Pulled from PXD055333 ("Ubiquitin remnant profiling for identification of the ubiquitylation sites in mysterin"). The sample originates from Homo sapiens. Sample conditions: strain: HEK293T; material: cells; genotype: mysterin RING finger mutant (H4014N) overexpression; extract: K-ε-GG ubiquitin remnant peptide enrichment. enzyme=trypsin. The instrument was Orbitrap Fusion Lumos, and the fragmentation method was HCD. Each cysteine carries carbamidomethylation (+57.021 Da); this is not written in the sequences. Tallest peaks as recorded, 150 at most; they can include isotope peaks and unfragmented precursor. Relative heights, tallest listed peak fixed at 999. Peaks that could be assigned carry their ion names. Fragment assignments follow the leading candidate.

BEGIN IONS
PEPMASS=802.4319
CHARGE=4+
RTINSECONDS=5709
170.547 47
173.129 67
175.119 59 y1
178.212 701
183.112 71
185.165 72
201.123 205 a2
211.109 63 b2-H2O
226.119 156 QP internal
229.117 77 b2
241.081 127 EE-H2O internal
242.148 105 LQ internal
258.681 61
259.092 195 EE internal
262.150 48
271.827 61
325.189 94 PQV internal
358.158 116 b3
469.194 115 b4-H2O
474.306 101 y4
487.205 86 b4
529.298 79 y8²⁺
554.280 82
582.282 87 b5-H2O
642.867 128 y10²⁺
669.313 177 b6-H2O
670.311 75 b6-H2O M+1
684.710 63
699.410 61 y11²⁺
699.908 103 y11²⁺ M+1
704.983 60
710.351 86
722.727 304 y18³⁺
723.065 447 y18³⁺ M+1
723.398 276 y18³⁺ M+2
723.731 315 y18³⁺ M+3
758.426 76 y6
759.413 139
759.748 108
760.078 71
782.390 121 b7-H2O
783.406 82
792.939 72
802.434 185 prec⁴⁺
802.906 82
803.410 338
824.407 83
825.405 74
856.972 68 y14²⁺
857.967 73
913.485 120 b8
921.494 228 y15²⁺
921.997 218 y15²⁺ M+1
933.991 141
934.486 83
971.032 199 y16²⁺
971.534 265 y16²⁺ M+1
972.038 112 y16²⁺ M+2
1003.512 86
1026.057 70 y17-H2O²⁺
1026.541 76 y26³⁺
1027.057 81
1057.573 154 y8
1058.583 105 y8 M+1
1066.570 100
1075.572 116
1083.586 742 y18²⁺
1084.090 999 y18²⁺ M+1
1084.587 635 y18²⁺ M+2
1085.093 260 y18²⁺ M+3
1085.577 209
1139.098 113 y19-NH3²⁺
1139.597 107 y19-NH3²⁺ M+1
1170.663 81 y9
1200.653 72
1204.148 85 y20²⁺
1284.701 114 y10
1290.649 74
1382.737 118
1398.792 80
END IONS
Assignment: EVEEISLLQPQVEESVLNLGK[GG]FHSIVR
Confidence: 99%
Other possibilities: none close
Theoretical neutral mass: 3205.6983 Da
Precursor error: +0.1 ppm
Intensity explained: 70%
Bonds covered: 17 of 26
From protein: Nucleolar protein 56 (NOP56, O00567)
Residues: 21-47
Organism: Homo sapiens
Order not fixed by the main ion series: I5-L7, P10-Q11, E14-V16, G20-K21, F22-H23, S24-V26